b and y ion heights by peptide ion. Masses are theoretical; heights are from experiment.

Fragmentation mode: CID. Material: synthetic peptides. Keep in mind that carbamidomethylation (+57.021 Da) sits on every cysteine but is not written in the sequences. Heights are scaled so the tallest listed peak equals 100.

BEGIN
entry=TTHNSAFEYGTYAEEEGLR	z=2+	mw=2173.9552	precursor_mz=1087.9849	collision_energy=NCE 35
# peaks
m=340.162 i=2 <b(3)>
m=345.224 i=6 <y(3)>
m=454.204 i=8 <b(4)>
m=474.267 i=9 <y(4)>
m=534.254 i=3 <y(9)^2+>
m=541.237 i=11 <b(5)>
m=603.310 i=18 <y(5)>
m=612.274 i=26 <b(6)>
m=644.296 i=4 <y(11)^2+>
m=686.794 i=4 <b(12)^2+>
m=708.818 i=8 <y(12)^2+>
m=722.312 i=4 <b(13)^2+>
m=732.352 i=24 <y(6)>
m=759.342 i=37 <b(7)>
m=782.352 i=13 <y(13)^2+>
m=786.834 i=6 <b(14)^2+>
m=803.389 i=36 <y(7)>
m=817.870 i=3 <y(14)^2+>
m=851.355 i=3 <b(15)^2+>
m=861.386 i=6 <y(15)^2+>
m=888.385 i=48 <b(8)>
m=915.876 i=9 <b(16)^2+>
m=918.408 i=7 <y(16)^2+>
m=944.387 i=4 <b(17)^2+>
m=966.453 i=29 <y(8)>
m=986.937 i=100 <y(17)^2+>
m=1000.929 i=8 <b(18)^2+>
m=1051.448 i=71 <b(9)>
m=1067.500 i=21 <y(9)>
m=1108.469 i=12 <b(10)>
m=1124.522 i=92 <y(10)>
m=1209.517 i=11 <b(11)>
m=1287.585 i=97 <y(11)>
m=1372.580 i=17 <b(12)>
m=1416.628 i=75 <y(12)>
m=1443.618 i=11 <b(13)>
m=1563.696 i=74 <y(13)>
m=1572.660 i=11 <b(14)>
m=1634.733 i=33 <y(14)>
m=1701.703 i=6 <b(15)>
m=1721.765 i=22 <y(15)>
m=1830.745 i=11 <b(16)>
m=1835.808 i=20 <y(16)>
m=1887.767 i=2 <b(17)>
END

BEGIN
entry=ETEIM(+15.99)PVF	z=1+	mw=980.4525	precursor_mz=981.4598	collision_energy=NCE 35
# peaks
m=360.140 i=5 <b(3)>
m=362.207 i=26 <y(3)>
m=473.224 i=9 <b(4)>
m=509.243 i=49 <y(4)>
m=620.260 i=91 <b(5)>
m=622.327 i=11 <y(5)>
m=717.312 i=4 <b(6)>
m=751.370 i=3 <y(6)>
m=816.381 i=100 <b(7)>
END

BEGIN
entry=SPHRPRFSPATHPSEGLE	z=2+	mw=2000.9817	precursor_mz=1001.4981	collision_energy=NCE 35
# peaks
m=478.252 i=5 <b(4)>
m=534.241 i=1 <y(5)>
m=631.293 i=17 <y(6)>
m=686.355 i=13 <b(12)^2+>
m=714.349 i=2 <y(13)^2+>
m=731.406 i=4 <b(6)>
m=734.881 i=2 <b(13)^2+>
m=768.352 i=3 <y(7)>
m=778.397 i=3 <b(14)^2+>
m=840.926 i=50 <y(15)^2+>
m=842.919 i=67 <b(15)^2+>
m=869.400 i=4 <y(8)>
m=871.430 i=14 <b(16)^2+>
m=878.474 i=4 <b(7)>
m=909.456 i=100 <y(16)^2+>
m=927.972 i=31 <b(17)^2+>
m=940.437 i=2 <y(9)>
m=957.982 i=7 <y(17)^2+>
m=965.506 i=3 <b(8)>
m=1037.490 i=7 <y(10)>
m=1124.522 i=5 <y(11)>
m=1133.596 i=2 <b(10)>
m=1271.590 i=3 <y(12)>
m=1371.703 i=4 <b(12)>
m=1427.691 i=1 <y(13)>
m=1524.744 i=15 <y(14)>
m=1680.845 i=2 <y(15)>
END

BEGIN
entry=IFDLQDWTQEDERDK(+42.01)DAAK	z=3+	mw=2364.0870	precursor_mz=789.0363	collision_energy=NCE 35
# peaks
m=261.160 i=3 <b(2)>
m=289.187 i=2 <y(3)>
m=376.187 i=9 <b(3)>
m=487.749 i=3 <y(8)^2+>
m=489.271 i=3 <b(4)>
m=545.262 i=2 <y(9)^2+>
m=574.320 i=2 <y(5)>
m=609.784 i=1 <y(10)^2+>
m=617.329 i=4 <b(5)>
m=673.813 i=7 <y(11)^2+>
m=689.346 i=2 <y(6)>
m=724.337 i=12 <y(12)^2+>
m=732.356 i=4 <b(6)>
m=817.376 i=13 <y(13)^2+>
m=845.448 i=1 <y(7)>
m=874.890 i=35 <y(14)^2+>
m=918.436 i=2 <b(7)>
m=938.919 i=35 <y(15)^2+>
m=974.490 i=2 <y(8)>
m=995.461 i=18 <y(16)^2+>
m=1019.483 i=2 <b(8)>
m=1038.961 i=3 <b(16)^2+>
m=1052.974 i=100 <y(17)^2+>
m=1089.517 i=1 <y(9)>
m=1109.998 i=2 <b(18)^2+>
m=1126.509 i=15 <y(18)^2+>
END

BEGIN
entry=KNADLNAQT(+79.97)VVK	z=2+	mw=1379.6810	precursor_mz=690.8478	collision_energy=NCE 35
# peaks
m=243.145 i=6 <b(2)>
m=246.181 i=21 <y(2)>
m=314.182 i=5 <b(3)>
m=328.672 i=2 <b(6)^2+>
m=345.250 i=18 <y(3)>
m=363.183 i=3 <y(6)^2+>
m=364.190 i=5 <b(7)^2+>
m=420.205 i=2 <y(7)^2+>
m=428.220 i=23 <b(8)^2+>
m=429.209 i=44 <b(4)>
m=518.727 i=31 <b(9)^2+>
m=526.264 i=16 <y(4)>
m=534.260 i=18 <y(9)^2+>
m=542.293 i=39 <b(5)>
m=568.261 i=17 <b(10)^2+>
m=569.779 i=14 <y(10)^2+>
m=617.795 i=39 <b(11)^2+>
m=626.800 i=75 <y(11)^2+>
m=654.322 i=23 <y(5)>
m=656.336 i=15 <b(6)>
m=725.359 i=21 <y(6)>
m=727.373 i=9 <b(7)>
m=839.402 i=36 <y(7)>
m=855.432 i=22 <b(8)>
m=952.486 i=45 <y(8)>
m=1036.446 i=5 <b(9)>
m=1067.513 i=22 <y(9)>
m=1135.514 i=14 <b(10)>
m=1138.550 i=18 <y(10)>
m=1234.583 i=28 <b(11)>
m=1252.593 i=100 <y(11)>
END

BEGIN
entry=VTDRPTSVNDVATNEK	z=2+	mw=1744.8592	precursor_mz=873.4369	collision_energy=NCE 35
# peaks
m=276.155 i=2 <y(2)>
m=390.198 i=10 <y(3)>
m=472.251 i=12 <b(4)>
m=491.246 i=20 <y(4)>
m=543.265 i=6 <b(10)^2+>
m=562.283 i=29 <y(5)>
m=569.304 i=1 <b(5)>
m=592.799 i=4 <b(11)^2+>
m=628.318 i=2 <b(12)^2+>
m=637.815 i=2 <y(12)^2+>
m=661.352 i=55 <y(6)>
m=670.352 i=8 <b(6)>
m=678.841 i=2 <b(13)^2+>
m=715.865 i=74 <y(13)^2+>
m=735.863 i=1 <b(14)^2+>
m=757.384 i=6 <b(7)>
m=773.379 i=8 <y(14)^2+>
m=776.378 i=7 <y(7)>
m=800.384 i=20 <b(15)^2+>
m=823.903 i=8 <y(15)^2+>
m=856.452 i=36 <b(8)>
m=890.421 i=8 <y(8)>
m=970.495 i=11 <b(9)>
m=989.490 i=5 <y(9)>
m=1076.522 i=5 <y(10)>
m=1085.522 i=100 <b(10)>
m=1177.570 i=2 <y(11)>
m=1184.591 i=55 <b(11)>
m=1255.628 i=50 <b(12)>
m=1274.622 i=20 <y(12)>
m=1356.675 i=17 <b(13)>
m=1430.723 i=1 <y(13)>
m=1470.718 i=11 <b(14)>
m=1599.761 i=15 <b(15)>
END

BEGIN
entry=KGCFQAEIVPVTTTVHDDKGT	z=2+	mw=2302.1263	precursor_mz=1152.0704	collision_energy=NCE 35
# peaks
m=346.154 i=3 <b(3)>
m=420.209 i=3 <y(4)>
m=535.236 i=3 <y(5)>
m=587.291 i=3 <y(11)^2+>
m=615.321 i=2 <b(11)^2+>
m=621.281 i=3 <b(5)>
m=665.845 i=2 <b(12)^2+>
m=672.295 i=14 <y(6)>
m=692.318 i=4 <b(6)>
m=771.363 i=5 <y(7)>
m=806.415 i=7 <y(15)^2+>
m=816.427 i=2 <b(15)^2+>
m=821.361 i=9 <b(7)>
m=841.933 i=4 <y(16)^2+>
m=872.411 i=14 <y(8)>
m=905.963 i=9 <y(17)^2+>
m=934.445 i=23 <b(8)>
m=942.470 i=13 <b(17)^2+>
m=973.458 i=8 <y(9)>
m=979.497 i=4 <y(18)^2+>
m=999.983 i=16 <b(18)^2+>
m=1033.514 i=100 <b(9)>
m=1059.512 i=7 <y(19)^2+>
m=1064.031 i=25 <b(19)^2+>
m=1074.506 i=13 <y(10)>
m=1088.023 i=35 <y(20)^2+>
m=1092.541 i=21 <b(20)^2+>
m=1130.566 i=8 <b(10)>
m=1173.575 i=2 <y(11)>
m=1229.635 i=8 <b(11)>
m=1270.627 i=91 <y(12)>
m=1330.682 i=5 <b(12)>
m=1369.696 i=22 <y(13)>
m=1431.730 i=2 <b(13)>
m=1482.780 i=9 <y(14)>
m=1532.778 i=2 <b(14)>
m=1611.822 i=3 <y(15)>
m=1631.846 i=8 <b(15)>
m=1682.859 i=2 <y(16)>
m=1768.905 i=3 <b(16)>
m=1883.932 i=5 <b(17)>
m=1957.987 i=3 <y(18)>
m=1998.959 i=3 <b(18)>
END

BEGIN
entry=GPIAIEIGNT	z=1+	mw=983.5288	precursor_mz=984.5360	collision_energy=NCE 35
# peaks
m=339.203 i=3 <b(4)>
m=404.214 i=2 <y(4)>
m=452.287 i=9 <b(5)>
m=533.257 i=9 <y(5)>
m=581.329 i=53 <b(6)>
m=646.341 i=10 <y(6)>
m=694.413 i=100 <b(7)>
m=717.378 i=13 <y(7)>
m=751.435 i=51 <b(8)>
m=830.462 i=9 <y(8)>
m=865.478 i=74 <b(9)>
m=927.515 i=3 <y(9)>
END

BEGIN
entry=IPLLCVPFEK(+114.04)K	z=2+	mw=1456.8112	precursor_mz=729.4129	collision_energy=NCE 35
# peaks
m=211.144 i=3 <b(2)>
m=324.228 i=14 <b(3)>
m=389.251 i=19 <y(2)>
m=437.312 i=6 <b(4)>
m=511.260 i=3 <y(7)^2+>
m=518.293 i=3 <y(3)>
m=567.802 i=4 <y(8)^2+>
m=597.343 i=12 <b(5)>
m=624.344 i=7 <y(9)^2+>
m=656.360 i=4 <b(10)^2+>
m=665.362 i=8 <y(4)>
m=672.871 i=100 <y(10)^2+>
m=696.411 i=33 <b(6)>
m=762.414 i=72 <y(5)>
m=793.464 i=1 <b(7)>
m=861.483 i=23 <y(6)>
m=940.532 i=3 <b(8)>
m=1021.514 i=38 <y(7)>
m=1069.575 i=11 <b(9)>
m=1134.598 i=19 <y(8)>
m=1247.682 i=8 <y(9)>
m=1311.713 i=8 <b(10)>
m=1344.734 i=1 <y(10)>
END

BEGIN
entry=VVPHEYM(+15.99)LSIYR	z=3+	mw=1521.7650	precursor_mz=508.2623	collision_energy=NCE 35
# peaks
m=199.144 i=7 <b(2)>
m=338.182 i=2 <y(2)>
m=436.702 i=5 <b(7)^2+>
m=451.266 i=3 <y(3)>
m=493.244 i=4 <b(8)^2+>
m=536.760 i=2 <b(9)^2+>
m=538.298 i=4 <y(4)>
m=651.382 i=3 <y(5)>
m=662.821 i=100 <y(10)^2+>
END

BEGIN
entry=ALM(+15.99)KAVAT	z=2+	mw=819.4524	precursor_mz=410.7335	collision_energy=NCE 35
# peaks
m=120.066 i=12 <y(1)>
m=185.128 i=33 <b(2)>
m=191.103 i=29 <y(2)>
m=318.673 i=12 <y(6)^2+>
m=332.164 i=8 <b(3)>
m=351.204 i=29 <b(7)^2+>
m=361.208 i=83 <y(4)>
m=375.215 i=17 <y(7)^2+>
m=489.303 i=21 <y(5)>
m=531.296 i=4 <b(5)>
m=630.364 i=71 <b(6)>
m=636.339 i=100 <y(6)>
m=701.401 i=88 <b(7)>
END

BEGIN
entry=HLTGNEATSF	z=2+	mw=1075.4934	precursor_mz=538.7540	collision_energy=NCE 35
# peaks
m=166.086 i=31 <y(1)>
m=251.150 i=2 <b(2)>
m=253.118 i=67 <y(2)>
m=326.656 i=9 <b(6)^2+>
m=352.198 i=2 <b(3)>
m=354.166 i=33 <y(3)>
m=362.175 i=7 <b(7)^2+>
m=409.219 i=2 <b(4)>
m=412.698 i=16 <b(8)^2+>
m=425.203 i=18 <y(4)>
m=456.215 i=53 <b(9)^2+>
m=523.262 i=7 <b(5)>
m=554.246 i=4 <y(5)>
m=652.305 i=18 <b(6)>
m=723.342 i=53 <b(7)>
m=725.310 i=4 <y(7)>
m=824.390 i=100 <b(8)>
m=911.422 i=69 <b(9)>
END

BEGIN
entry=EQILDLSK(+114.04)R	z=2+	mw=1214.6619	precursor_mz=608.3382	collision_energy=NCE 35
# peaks
m=258.108 i=3 <b(2)>
m=371.193 i=3 <b(3)>
m=417.257 i=5 <y(2)>
m=423.246 i=2 <y(6)^2+>
m=479.788 i=5 <y(7)^2+>
m=484.277 i=3 <b(4)>
m=504.289 i=16 <y(3)>
m=543.817 i=2 <y(8)^2+>
m=599.304 i=100 <b(5)>
m=617.373 i=13 <y(4)>
m=712.388 i=3 <b(6)>
m=732.400 i=22 <y(5)>
m=799.420 i=1 <b(7)>
m=845.484 i=16 <y(6)>
m=958.568 i=7 <y(7)>
m=1041.557 i=1 <b(8)>
END

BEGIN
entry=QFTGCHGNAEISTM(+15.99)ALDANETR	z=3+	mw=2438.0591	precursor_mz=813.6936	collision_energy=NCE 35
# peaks
m=276.134 i=15 <b(2)>
m=405.209 i=8 <y(3)>
m=445.222 i=1 <y(8)^2+>
m=487.201 i=1 <b(9)^2+>
m=519.252 i=30 <y(4)>
m=551.722 i=6 <b(10)^2+>
m=569.264 i=14 <y(10)^2+>
m=590.289 i=43 <y(5)>
m=594.234 i=17 <b(5)>
m=608.264 i=17 <b(11)^2+>
m=612.780 i=9 <y(11)^2+>
m=651.780 i=9 <b(12)^2+>
m=669.322 i=14 <y(12)^2+>
m=702.304 i=3 <b(13)^2+>
m=705.316 i=100 <y(6)>
m=731.293 i=5 <b(6)>
m=733.843 i=3 <y(13)^2+>
m=769.362 i=6 <y(14)^2+>
m=775.822 i=30 <b(14)^2+>
m=788.314 i=3 <b(7)>
m=818.400 i=8 <y(7)>
m=826.383 i=2 <y(15)^2+>
m=854.894 i=7 <y(16)^2+>
m=867.882 i=51 <b(16)^2+>
m=889.437 i=50 <y(8)>
m=902.357 i=2 <b(8)>
m=923.423 i=5 <y(17)^2+>
m=925.396 i=41 <b(17)^2+>
m=960.914 i=28 <b(18)^2+>
m=973.394 i=2 <b(9)>
m=1003.439 i=2 <y(18)^2+>
m=1017.936 i=13 <b(19)^2+>
m=1031.949 i=5 <y(19)^2+>
m=1036.473 i=26 <y(9)>
m=1082.457 i=44 <b(20)^2+>
m=1102.437 i=9 <b(10)>
m=1132.981 i=12 <b(21)^2+>
m=1137.521 i=12 <y(10)>
m=1156.008 i=21 <y(21)^2+>
m=1215.521 i=16 <b(11)>
m=1224.552 i=22 <y(11)>
m=1302.553 i=6 <b(12)>
m=1337.637 i=3 <y(12)>
m=1403.601 i=2 <b(13)>
END